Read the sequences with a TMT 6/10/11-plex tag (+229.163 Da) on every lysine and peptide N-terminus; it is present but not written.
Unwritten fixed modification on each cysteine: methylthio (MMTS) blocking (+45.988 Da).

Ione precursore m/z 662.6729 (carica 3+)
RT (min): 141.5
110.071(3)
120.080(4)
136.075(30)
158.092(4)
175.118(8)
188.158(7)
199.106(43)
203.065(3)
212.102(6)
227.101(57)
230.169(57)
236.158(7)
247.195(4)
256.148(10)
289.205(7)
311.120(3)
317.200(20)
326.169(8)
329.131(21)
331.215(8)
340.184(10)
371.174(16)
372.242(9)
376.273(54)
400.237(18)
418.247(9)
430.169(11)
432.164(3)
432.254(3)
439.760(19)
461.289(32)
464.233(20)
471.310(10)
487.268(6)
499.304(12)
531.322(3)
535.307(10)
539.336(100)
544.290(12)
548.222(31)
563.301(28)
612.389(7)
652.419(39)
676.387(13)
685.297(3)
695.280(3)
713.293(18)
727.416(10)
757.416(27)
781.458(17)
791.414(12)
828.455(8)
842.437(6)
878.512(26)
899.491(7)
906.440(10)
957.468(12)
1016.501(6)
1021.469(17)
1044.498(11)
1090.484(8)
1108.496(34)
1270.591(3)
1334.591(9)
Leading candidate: SM(ox)VLDDDSPEIYK
How sure: 99%
Formula: C81[13C]8H142N16[15N]2O30S; Error: -5.0 ppm; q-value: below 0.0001; Residues the ladder does not order: none
Fragment assignments:
136.075  immonium Y
199.106  int(PE-CO)
203.065  int(DS)
227.101  int(PE)
230.169  cleaved tag
289.205  a1
317.200  b1
340.184  int(PEI)
376.273  y1
400.237  b2-CH4SO
439.760  y5²⁺
464.233  b2
499.304  b3-CH4SO
535.307  a3
539.336  y2
563.301  b3
612.389  b4-CH4SO
652.419  y3
676.387  b4
727.416  b5-CH4SO
781.458  y4
791.414  b5
842.437  b6-CH4SO
878.512  y5
906.440  b6
957.468  b7-CH4SO
1021.469  b7
1044.498  b8-CH4SO
1090.484  b8-H2O
1108.496  b8
1270.591  b10-CH4SO
1334.591  b10

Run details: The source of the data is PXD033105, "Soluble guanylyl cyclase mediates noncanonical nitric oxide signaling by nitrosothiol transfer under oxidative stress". Organisms in this study: Mus musculus and Rattus norvegicus. Proteins digested with trypsin, TMT 10-plex labelled, pooled, high-pH RP fractionated; biotinylated (formerly S-nitrosated) peptides enriched by avidin affinity; nano-LC C18 on Orbitrap, data-dependent CID MS/MS. Proteins were proteolysed with trypsin. Spectra were acquired on Q Exactive HF.